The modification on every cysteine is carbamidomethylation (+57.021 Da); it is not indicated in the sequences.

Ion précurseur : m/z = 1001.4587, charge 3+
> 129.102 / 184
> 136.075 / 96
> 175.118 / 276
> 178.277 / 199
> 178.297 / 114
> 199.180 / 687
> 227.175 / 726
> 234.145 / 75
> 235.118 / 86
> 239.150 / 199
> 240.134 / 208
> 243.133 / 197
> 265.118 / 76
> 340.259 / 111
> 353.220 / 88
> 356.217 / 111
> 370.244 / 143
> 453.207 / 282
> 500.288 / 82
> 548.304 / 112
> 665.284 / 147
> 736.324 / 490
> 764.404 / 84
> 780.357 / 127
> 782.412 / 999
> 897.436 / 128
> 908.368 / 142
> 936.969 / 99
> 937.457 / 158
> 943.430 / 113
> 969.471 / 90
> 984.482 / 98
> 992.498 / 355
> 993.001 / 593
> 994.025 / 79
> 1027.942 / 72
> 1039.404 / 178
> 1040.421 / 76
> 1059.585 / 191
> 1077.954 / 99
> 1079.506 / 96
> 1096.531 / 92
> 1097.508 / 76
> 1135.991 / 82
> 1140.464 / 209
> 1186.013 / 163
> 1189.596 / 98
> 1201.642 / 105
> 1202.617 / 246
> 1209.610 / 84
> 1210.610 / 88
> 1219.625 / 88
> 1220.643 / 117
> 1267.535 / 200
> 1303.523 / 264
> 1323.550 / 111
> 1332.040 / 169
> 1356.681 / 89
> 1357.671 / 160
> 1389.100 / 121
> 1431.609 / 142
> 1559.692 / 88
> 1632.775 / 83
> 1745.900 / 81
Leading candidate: LLLEYTDTSYEDKKYTMGDAPDYDR
Probability: 99%
Next best: none close
Molecular formula: C132H196N30O48S
Theoretical neutral mass: 3001.3539 Da
Precursor mass error: +0.1 ppm
Share of listed intensity explained: 45%
Bond coverage: 15 of 24
Observed mass: 3001.354 Da
Annotation:
Y immonium: 136.075
y1: 175.118
a2: 199.180
b2: 227.175
int LE: 243.133
int YT: 265.118
b3: 340.259
int LLE: 356.217
y3: 453.207
y5: 665.284
y6: 736.324
y13++: 780.357
y8: 908.368
y9: 1039.404
y18++: 1077.954
y10: 1140.464
y20++: 1186.013
y21++: 1267.535
y11: 1303.523
y22-NH3++: 1323.550
y22++: 1332.040
y12: 1431.609
y13: 1559.692
Probable second peptide in the scan: QKLFQFLQADPHNSLSK/2 at m/z 1001.03, with y2 234.145, b3 370.244, y5 548.304, y7 782.412, y8 897.436, y10 1096.531, y11 1209.610, y12 1356.681

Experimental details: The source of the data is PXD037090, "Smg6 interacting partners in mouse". The sample was obtained from Mus musculus. The study asks how the NMD endonuclease SMG6 acts in male germ cells and whether it links to the chromatoid body and the piRNA pathway. Testis lysates from adult mice were immunoprecipitated with anti-SMG6, anti-SMG7 or rabbit IgG control, and the bound proteins were identified by mass spectrometry. The sample: material: chromatoid body from testis; genotype: Smg6 germ-cell conditional knockout (Ngn3-Cre); extract: DDX4 immunoprecipitation (chromatoid body isolation). The protease used was trypsin. Recorded with HCD fragmentation (instrument: LTQ Orbitrap Elite).